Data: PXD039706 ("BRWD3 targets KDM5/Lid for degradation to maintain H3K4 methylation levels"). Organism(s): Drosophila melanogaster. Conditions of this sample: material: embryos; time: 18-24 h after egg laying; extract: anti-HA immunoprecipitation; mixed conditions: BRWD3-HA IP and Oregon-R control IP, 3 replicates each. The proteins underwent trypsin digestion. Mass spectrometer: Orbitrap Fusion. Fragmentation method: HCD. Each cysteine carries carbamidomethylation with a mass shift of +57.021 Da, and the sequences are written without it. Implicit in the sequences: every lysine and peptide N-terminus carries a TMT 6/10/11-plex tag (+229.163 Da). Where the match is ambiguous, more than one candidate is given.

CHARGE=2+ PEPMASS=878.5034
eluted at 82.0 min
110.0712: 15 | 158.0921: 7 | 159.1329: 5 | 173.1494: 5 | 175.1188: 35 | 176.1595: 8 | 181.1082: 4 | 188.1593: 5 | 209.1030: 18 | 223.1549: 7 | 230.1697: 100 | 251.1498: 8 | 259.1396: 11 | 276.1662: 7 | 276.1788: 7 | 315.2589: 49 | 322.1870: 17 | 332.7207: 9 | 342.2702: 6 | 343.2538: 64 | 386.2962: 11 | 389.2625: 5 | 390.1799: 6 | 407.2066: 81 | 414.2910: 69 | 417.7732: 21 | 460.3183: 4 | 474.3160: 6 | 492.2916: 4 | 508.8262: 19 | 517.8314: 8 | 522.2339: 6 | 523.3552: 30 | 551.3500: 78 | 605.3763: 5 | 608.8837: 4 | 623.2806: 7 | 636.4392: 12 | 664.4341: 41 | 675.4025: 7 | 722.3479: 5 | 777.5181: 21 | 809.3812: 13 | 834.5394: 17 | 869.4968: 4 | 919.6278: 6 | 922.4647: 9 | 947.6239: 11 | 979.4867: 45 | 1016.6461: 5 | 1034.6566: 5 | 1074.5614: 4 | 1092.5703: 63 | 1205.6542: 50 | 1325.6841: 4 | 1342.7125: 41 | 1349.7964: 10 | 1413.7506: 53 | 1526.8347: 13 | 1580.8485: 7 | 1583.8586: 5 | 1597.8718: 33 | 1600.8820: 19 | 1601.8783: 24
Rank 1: IAHLLGLSVTDMTR (99%)
Theoretical neutral mass: 1754.9916 Da
Error: +0.4 ppm
Observed mass: 1754.992 Da
Order not shown by the fragments: none
Fragment annotation:
110.0712: 15 immonium H | 158.0921: 7 y1-NH3 | 159.1329: 5 ? | 173.1494: 5 ? | 175.1188: 35 y1 | 176.1595: 8 ? | 181.1082: 4 int. AH-CO | 188.1593: 5 ? | 209.1030: 18 int. AH | 223.1549: 7 int. HL-CO | 230.1697: 100 intact tag | 251.1498: 8 int. HL | 259.1396: 11 y2-NH3 | 276.1662: 7 y2 | 276.1788: 7 ? | 315.2589: 49 a1 | 322.1870: 17 int. AHL | 332.7207: 9 ? | 342.2702: 6 ? | 343.2538: 64 b1 | 386.2962: 11 a2 | 389.2625: 5 ? | 390.1799: 6 y3-NH3 | 407.2066: 81 y3 | 414.2910: 69 b2 | 417.7732: 21 ? | 460.3183: 4 ? | 474.3160: 6 b7(2+) | 492.2916: 4 ? | 508.8262: 19 b8-H2O(2+) | 517.8314: 8 b8(2+) | 522.2339: 6 y4 | 523.3552: 30 a3 | 551.3500: 78 b3 | 605.3763: 5 ? | 608.8837: 4 b10-H2O(2+) | 623.2806: 7 y5 | 636.4392: 12 a4 | 664.4341: 41 b4 | 675.4025: 7 b11(2+) | 722.3479: 5 y6 | 777.5181: 21 b5 | 809.3812: 13 y7 | 834.5394: 17 b6 | 869.4968: 4 precursor-H2O(2+) | 919.6278: 6 a7 | 922.4647: 9 y8 | 947.6239: 11 b7 | 979.4867: 45 y9 | 1016.6461: 5 b8-H2O | 1034.6566: 5 b8 | 1074.5614: 4 y10-H2O | 1092.5703: 63 y10 | 1205.6542: 50 y11 | 1325.6841: 4 y12-NH3 | 1342.7125: 41 y12 | 1349.7964: 10 b11 | 1413.7506: 53 y13 | 1526.8347: 13 ? | 1580.8485: 7 ? | 1583.8586: 5 ? | 1597.8718: 33 ? | 1600.8820: 19 ? | 1601.8783: 24 ?